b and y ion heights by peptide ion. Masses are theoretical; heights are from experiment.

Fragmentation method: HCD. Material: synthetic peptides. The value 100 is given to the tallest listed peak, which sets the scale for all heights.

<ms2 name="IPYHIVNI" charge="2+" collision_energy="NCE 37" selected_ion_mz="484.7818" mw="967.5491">
<mz>855.472 837.462 723.419 624.350 595.356 511.266 256.137 246.145 211.144 132.102</mz>
<intensity>5 6 9 21 5 100 4 18 9 28</intensity>
<annotation>"y7" "b7" "b6" "b5" "y5" "b4" "b4^2" "y2" "b2" "y1"</annotation>
</ms2>

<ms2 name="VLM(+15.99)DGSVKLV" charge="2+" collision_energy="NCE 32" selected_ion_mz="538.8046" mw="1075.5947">
<mz>977.534 959.523 864.450 846.439 717.414 619.276 602.387 545.366 532.244 489.270 480.265 475.222 458.334 432.728 423.723 360.195 359.265 231.170 213.160 118.086</mz>
<intensity>20 9 100 14 70 20 40 7 7 29 5 8 15 30 7 27 77 53 93 21</intensity>
<annotation>"y9" "b9" "y8" "b8" "y7" "b6" "y6" "y5" "b5" "y9^2" "b9^2" "b4" "y4" "y8^2" "b8^2" "b3" "y3" "y2" "b2" "y1"</annotation>
</ms2>

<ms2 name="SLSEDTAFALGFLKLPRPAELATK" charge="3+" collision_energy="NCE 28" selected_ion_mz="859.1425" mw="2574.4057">
<mz>1654.005 1540.921 1483.900 1336.831 1223.747 1215.157 1188.152 1164.634 1144.636 1095.652 1080.115 1022.601 982.568 972.077 936.559 922.415 863.025 851.378 827.506 770.964 742.453 729.414 704.310 668.919 633.273 612.377 548.330 532.225 491.788 432.282 417.198 319.198 288.155 248.160 201.123 147.113</mz>
<intensity>2 7 2 4 10 2 100 5 25 15 43 47 21 62 91 3 66 2 41 50 8 4 7 8 7 5 8 9 2 7 4 3 17 12 50 9</intensity>
<annotation>"y15" "y14" "y13" "y12" "y11" "b23^2" "y22^2" "b22^2" "y21^2" "y10" "y20^2" "y19^2" "y9" "y18^2" "y17^2" "b9" "y16^2" "b8" "y15^2" "y14^2" "y13^2" "y7" "b7" "y12^2" "b6" "y11^2" "y10^2" "b5" "y9^2" "y4" "b4" "y3" "b3" "y2" "b2" "y1"</annotation>
</ms2>

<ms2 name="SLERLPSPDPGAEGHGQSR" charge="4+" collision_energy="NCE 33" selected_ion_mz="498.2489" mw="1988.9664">
<mz>898.413 841.391 783.436 770.354 641.311 604.276 599.351 597.291 584.290 555.750 554.276 498.236 486.267 449.710 447.231 421.199 403.187 392.222 390.210 385.681 348.706 332.493 321.159 300.179 292.649 262.151 201.123 175.119</mz>
<intensity>12 6 18 11 19 5 14 6 9 5 2 100 9 17 16 6 4 1 2 4 2 14 4 1 4 2 7 4</intensity>
<annotation>"y9" "y8" "b7" "y7" "y6" "y12^2" "b5" "y17^3" "y5" "y11^2" "y16^3" "y10^2" "b4" "y9^2" "y4" "y8^2" "y12^3" "b7^2" "y3" "y7^2" "b6^2" "y10^3" "y6^2" "b5^2" "y5^2" "y2" "b2" "y1"</annotation>
</ms2>

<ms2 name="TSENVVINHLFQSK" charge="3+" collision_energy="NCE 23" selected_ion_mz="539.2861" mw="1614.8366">
<mz>1085.610 986.542 873.458 857.436 759.415 757.902 743.393 735.373 714.386 691.857 649.864 630.309 627.828 622.356 592.843 554.293 543.309 531.241 509.272 497.751 493.775 437.233 432.173 380.211 362.203 318.130 234.145 189.087 147.113</mz>
<intensity>2 3 3 1 2 36 1 1 100 1 52 2 1 4 20 1 66 8 6 2 21 7 4 3 1 4 3 41 1</intensity>
<annotation>"y9" "y8" "y7" "b8" "y6" "y13^2" "b7" "b13^2" "y12^2" "b12^2" "y11^2" "b6" "b11^2" "y5" "y10^2" "b10^2" "y9^2" "b5" "y4" "b9^2" "y8^2" "y7^2" "b4" "y6^2" "y3" "b3" "y2" "b2" "y1"</annotation>
</ms2>

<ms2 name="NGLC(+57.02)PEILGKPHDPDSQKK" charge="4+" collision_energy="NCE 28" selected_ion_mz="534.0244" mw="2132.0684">
<mz>1051.517 929.941 924.967 844.952 817.405 796.426 784.366 731.904 702.378 675.362 673.682 671.282 658.843 654.675 620.297 618.820 616.981 590.313 590.309 563.637 531.286 526.262 490.298 488.272 477.906 477.736 450.577 445.186 412.883 409.206 351.693 285.156 275.208 245.653 172.072 147.113</mz>
<intensity>4 2 2 24 3 4 3 15 17 31 10 8 2 4 2 33 100 3 3 87 2 16 5 4 3 1 4 9 2 2 23 26 1 2 19 7</intensity>
<annotation>"y9" "b17^2" "y16^2" "y15^2" "y7" "y14^2" "b7" "y13^2" "y6" "y12^2" "y18^3" "b6" "b12^2" "y17^3" "b17^3" "y11^2" "y16^3" "b11^2" "y10^2" "y15^3" "y14^3" "y9^2" "y4" "y13^3" "b13^3" "y8^2" "y12^3" "b4" "y11^3" "y7^2" "y6^2" "b3" "y2" "y4^2" "b2" "y1"</annotation>
</ms2>

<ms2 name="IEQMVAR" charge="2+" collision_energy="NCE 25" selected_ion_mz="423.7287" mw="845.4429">
<mz>733.366 604.324 601.301 502.233 476.265 371.193 367.187 345.224 302.665 246.156 243.134 238.636 175.119</mz>
<intensity>44 100 1 1 30 8 2 12 4 12 32 1 5</intensity>
<annotation>"y6" "y5" "b5" "b4" "y4" "b3" "y6^2" "y3" "y5^2" "y2" "b2" "y4^2" "y1"</annotation>
</ms2>